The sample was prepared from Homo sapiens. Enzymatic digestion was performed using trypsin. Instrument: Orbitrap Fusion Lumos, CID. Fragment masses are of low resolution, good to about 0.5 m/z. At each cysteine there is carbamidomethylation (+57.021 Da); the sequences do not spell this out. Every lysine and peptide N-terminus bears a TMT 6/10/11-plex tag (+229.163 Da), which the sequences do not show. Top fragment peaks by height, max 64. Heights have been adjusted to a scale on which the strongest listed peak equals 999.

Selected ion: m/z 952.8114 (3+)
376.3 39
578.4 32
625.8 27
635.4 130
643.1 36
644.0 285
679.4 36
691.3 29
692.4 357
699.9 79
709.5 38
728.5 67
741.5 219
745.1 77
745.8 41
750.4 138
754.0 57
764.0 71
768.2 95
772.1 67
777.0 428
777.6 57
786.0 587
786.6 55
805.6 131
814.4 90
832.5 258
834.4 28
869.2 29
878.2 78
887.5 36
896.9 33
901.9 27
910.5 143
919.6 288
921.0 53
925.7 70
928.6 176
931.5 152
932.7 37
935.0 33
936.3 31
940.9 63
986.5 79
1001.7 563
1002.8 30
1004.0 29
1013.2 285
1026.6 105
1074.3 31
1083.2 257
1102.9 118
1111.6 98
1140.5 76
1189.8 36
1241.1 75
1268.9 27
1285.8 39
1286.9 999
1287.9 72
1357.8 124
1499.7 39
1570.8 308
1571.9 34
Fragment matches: 376.3 y1 +K | 578.4 y3 +SD | 635.4 y4 +G | 692.4 y5 +G | 805.6 y6 +I | 1001.7 y8 +PV | 1189.8 y10 +ST | 1286.9 y11 +P | 644.0 y11^2+ | 1357.8 y12 +A | 1013.2 y20^2+ | 832.5 b6 | 986.5 b8 +PG | 643.1 b12^2+ | 699.9 b13^2+ +N | 1499.7 b14 +T | 750.4 b14^2+ | 1570.8 b15 +A | 786.0 b15^2+ | 834.4 b16^2+ +P | 878.2 b17^2+ +S | 928.6 b18^2+ +T | 1026.6 b20^2+ +PV | 1083.2 b21^2+ +I | 1111.6 b22^2+ +G | 1241.1 b25^2+ +GSD | 1268.9 y11-H2O | 814.4 b6-H2O | 741.5 b14-H2O^2+ | 777.0 b15-H2O^2+ | 919.6 b18-H2O^2+ | 1102.9 y9 or b22-H2O^2+ | 1002.8 y8 13C | 1287.9 y11 13C | 1571.9 b15 13C
Proposed peptide: SHM[Oxidation]SGSPGPGGSNTAPSTPVIGGSDK, 99%
Chemical formula: C113[13C]8H196N32[15N]2O43S; Calculated mass: 2855.4125 Da; Mass error: -0.1 ppm; Cleavages seen: 14 of 25; From protein: Extended synaptotagmin-2 (ESYT2, A0FGR8); Location: 688-713; Organism: Homo sapiens; Residues whose order the peaks leave open: S1-S6, P7-G8, P9-S12, P19-V20, S24-D25